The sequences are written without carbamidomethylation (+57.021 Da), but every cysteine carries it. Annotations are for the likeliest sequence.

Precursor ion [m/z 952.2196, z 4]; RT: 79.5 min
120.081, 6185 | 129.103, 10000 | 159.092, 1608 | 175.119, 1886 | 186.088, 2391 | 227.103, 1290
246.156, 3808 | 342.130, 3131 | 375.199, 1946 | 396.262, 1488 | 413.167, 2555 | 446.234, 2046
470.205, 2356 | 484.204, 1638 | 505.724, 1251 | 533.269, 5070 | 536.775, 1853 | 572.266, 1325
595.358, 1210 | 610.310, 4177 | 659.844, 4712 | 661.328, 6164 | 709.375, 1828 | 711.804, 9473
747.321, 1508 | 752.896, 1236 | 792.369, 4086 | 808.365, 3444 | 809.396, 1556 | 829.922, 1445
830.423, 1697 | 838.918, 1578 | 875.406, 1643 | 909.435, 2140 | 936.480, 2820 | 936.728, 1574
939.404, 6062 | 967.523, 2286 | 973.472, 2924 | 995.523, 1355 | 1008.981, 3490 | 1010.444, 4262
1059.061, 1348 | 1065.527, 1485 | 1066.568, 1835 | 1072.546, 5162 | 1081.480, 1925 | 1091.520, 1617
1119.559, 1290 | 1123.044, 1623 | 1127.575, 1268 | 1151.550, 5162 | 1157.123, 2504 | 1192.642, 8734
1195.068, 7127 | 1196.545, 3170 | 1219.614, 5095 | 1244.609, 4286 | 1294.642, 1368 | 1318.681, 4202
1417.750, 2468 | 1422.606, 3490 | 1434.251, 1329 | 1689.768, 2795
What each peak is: 175.12 y1; 246.16 y2; 375.20 y3; 446.23 y4; 533.27 y5; 661.33 y6; 792.37 y7; 939.40 y8; 470.21 y8++; 1010.44 y9; 505.72 y9++; 1081.48 y10; 1422.61 y13; 711.80 y13++; 747.32 y14++; 1689.77 y16; 909.44 y17++; 1008.98 y19++; 1065.53 y20++; 1123.04 y21++; 1151.55 y22++; 1195.07 y23++; 1244.61 y24++; 186.09 b2; 973.47 b9; 1072.55 b10; 536.78 b10++; 1219.61 b11; 610.31 b11++; 1318.68 b12; 659.84 b12++; 1417.75 b13; 709.38 b13++; 752.90 b14++; 838.92 b16++; 1059.06 b20++; 1157.12 b22++; 1192.64 b23++; 1434.25 b28++; 875.41 y8-CH4SO; 829.92 b16-H2O++; 227.10 PE internal; 342.13 PED internal; 396.26 KPVA internal; 413.17 APED internal; 484.20 PEDAA internal; 120.08 imm F; 830.42 b16-H2O++ isotope
Assignment: GQNPIKYGDVFVVSGDLAQKPVAPEDAAM[+15.9949]MQSAEAR
Chance of being right: 70%
Next best: GQNPIKYGDVFVVSGDLAQKPVAPEDAAMM[+15.9949]QSAEAR (prob. 30%)
Positional isomers that this scan does not fully resolve.

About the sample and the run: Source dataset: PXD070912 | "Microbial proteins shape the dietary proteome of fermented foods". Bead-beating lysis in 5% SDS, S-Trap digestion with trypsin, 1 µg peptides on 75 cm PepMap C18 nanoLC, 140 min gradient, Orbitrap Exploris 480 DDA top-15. The sample: material: tempeh; extract: SDS lysate, S-Trap tryptic peptides. The protease here was trypsin. Note that the data were acquired on Orbitrap Exploris 480 with HCD fragmentation.